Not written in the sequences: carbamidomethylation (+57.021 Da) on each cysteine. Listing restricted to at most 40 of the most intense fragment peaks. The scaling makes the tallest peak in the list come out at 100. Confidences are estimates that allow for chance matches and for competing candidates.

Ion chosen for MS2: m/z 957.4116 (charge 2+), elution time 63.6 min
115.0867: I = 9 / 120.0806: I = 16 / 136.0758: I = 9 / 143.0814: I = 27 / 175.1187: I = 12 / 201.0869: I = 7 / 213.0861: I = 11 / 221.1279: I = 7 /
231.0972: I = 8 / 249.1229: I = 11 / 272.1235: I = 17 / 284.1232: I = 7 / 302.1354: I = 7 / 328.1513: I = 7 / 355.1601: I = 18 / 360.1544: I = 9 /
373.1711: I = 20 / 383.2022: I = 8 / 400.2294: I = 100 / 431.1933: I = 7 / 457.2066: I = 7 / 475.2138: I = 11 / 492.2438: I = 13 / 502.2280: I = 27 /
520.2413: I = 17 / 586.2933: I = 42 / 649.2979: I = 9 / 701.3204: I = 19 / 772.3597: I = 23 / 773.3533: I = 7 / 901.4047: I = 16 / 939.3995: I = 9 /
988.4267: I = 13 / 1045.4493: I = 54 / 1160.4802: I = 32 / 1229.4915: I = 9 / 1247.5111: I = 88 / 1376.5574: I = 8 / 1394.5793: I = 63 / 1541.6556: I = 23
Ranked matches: {"AAETFFSDGSEADGEPGAR": "very strong"}
Modified residues: none
Formula: C80H116N22O33
Error: +0.6 ppm
Intensity explained: 92%
Bond coverage: 14 of 18
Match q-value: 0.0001
Residues the ladder does not order: G14-E15, P16-A18
Fragment ions:
115.0867,a2
120.0806,imm(F)
143.0814,b2
175.1187,y1
201.0869,int AE
213.0861,int ET-18
221.1279,int TF-28
231.0972,int ET
249.1229,int TF
272.1235,b3
284.1232,int GEP
302.1354,int AET
355.1601,b4-18
373.1711,b4
383.2022,y4-17
400.2294,y4
492.2438,a5
502.2280,b5-18
520.2413,b5
586.2933,y6
649.2979,b6-18
701.3204,y7
772.3597,y8
901.4047,y9
988.4267,y10
1045.4493,y11
1160.4802,y12
1229.4915,y13-18
1247.5111,y13
1376.5574,y14-18
1394.5793,y14
1541.6556,y15

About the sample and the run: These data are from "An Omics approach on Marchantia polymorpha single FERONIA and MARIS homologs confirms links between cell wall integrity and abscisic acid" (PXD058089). In terms of species, the sample is from Marchantia polymorpha. Sample conditions: run type: fraction series; material: thallus with rhizoids; pooled conditions: Tak-1, Tak-2, Mpfer-1, Mpmri-1; extract: strong cation exchange fractionation; fraction: SCX fraction 5. Protein cleavage by trypsin. Recorded with HCD fragmentation (instrument: Q Exactive Plus).